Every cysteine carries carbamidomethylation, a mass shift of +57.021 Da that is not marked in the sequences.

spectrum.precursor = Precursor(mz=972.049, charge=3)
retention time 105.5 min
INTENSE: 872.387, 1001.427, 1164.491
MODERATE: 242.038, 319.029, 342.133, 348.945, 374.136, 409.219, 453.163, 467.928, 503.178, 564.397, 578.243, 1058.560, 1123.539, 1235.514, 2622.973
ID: SSYDYGELDPEM(ox)EM(ox)AYEGQYDAYR
Confidence: strong, 90%
Modified residues: oxidation on M12 and oxidation on M14
Molecular formula: C125H172N28O49S2
Calculated monoisotopic mass: 2913.1269 Da
Source protein: A-kinase anchor protein 8-like (Akap8l, Q9R0L7)
Residues: 143-166
Order not shown by the fragments: S1-D4, Y5-A15, G18-D21, A22-R24
Peak assignments: {"374.136": "int(PEM(ox))", "409.219": "y3", "453.163": "b4", "503.178": "int(PEM(ox)E)", "872.387": "y7", "1001.427": "y8", "1164.491": "y9"}

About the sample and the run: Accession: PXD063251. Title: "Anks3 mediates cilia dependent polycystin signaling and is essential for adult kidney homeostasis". The biological material was derived from Mus musculus. The proteins had been digested by trypsin. Spectra from Q Exactive Plus.